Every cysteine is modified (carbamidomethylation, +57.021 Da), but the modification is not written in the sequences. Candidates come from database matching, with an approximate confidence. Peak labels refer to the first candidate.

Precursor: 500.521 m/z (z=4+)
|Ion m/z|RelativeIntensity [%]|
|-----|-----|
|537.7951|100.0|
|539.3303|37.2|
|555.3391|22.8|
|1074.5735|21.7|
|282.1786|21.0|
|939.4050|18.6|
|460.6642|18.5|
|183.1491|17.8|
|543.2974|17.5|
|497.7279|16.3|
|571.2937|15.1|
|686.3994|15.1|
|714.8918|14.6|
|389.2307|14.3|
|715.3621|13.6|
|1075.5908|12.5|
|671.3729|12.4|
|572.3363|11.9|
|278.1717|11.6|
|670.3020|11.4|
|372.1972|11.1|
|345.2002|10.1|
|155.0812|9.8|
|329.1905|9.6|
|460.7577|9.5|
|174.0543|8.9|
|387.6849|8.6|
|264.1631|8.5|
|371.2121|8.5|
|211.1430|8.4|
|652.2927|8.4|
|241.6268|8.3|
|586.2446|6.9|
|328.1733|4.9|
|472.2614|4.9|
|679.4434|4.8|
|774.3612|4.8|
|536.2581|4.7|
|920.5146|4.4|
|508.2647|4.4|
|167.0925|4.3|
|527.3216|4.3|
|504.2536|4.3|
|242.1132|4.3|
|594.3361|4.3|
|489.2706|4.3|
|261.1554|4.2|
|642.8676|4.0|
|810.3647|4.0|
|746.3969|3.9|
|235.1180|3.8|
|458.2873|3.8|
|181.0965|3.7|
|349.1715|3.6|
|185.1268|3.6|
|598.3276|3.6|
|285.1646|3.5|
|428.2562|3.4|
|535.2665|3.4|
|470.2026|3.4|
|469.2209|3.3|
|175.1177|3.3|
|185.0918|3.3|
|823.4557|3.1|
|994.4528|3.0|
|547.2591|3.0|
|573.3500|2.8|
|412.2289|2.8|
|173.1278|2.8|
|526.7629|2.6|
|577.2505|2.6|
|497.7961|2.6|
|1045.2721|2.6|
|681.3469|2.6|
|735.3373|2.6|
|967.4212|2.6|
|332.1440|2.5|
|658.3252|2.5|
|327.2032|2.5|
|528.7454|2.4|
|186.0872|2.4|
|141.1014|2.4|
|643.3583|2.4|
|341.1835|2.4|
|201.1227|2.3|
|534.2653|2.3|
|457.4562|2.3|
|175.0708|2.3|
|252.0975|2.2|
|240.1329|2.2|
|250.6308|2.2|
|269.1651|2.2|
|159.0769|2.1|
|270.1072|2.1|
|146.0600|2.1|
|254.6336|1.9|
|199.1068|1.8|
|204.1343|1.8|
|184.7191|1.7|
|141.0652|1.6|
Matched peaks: 141.07 is internal AS-H2O; 155.08 is internal GP; 159.08 is internal AS; 175.12 is y1; 183.15 is internal PL-CO; 211.14 is internal PL; 235.12 is internal PH; 241.63 is b5-H2O²⁺; 242.11 is internal SGP; 250.63 is b5²⁺; 285.16 is b3; 329.19 is y3; 349.17 is b8-H2O²⁺; 372.20 is b4; 412.23 is y7²⁺; 460.76 is y8²⁺; 489.27 is y9²⁺; 536.26 is internal PGPHF; 537.80 is y10²⁺; 539.33 is y5; 543.30 is y16³⁺; 571.29 is b6; 594.34 is y11²⁺; 642.87 is y12²⁺; 658.33 is b7; 671.37 is y13²⁺; 686.40 is y6; 714.89 is y14²⁺; 715.36 is b8; 823.46 is y7; 920.51 is y8; 1074.57 is y10
Hits:
  RGASQASGPLPGPHFPLPGR	high, 99%
Chemical formula: C89H139N29O24 | Taxon: Homo sapiens | Precursor neutral mass: 1998.055 Da

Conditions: The sample originates from Homo sapiens. Protease used: trypsin. Ions fragmented via HCD.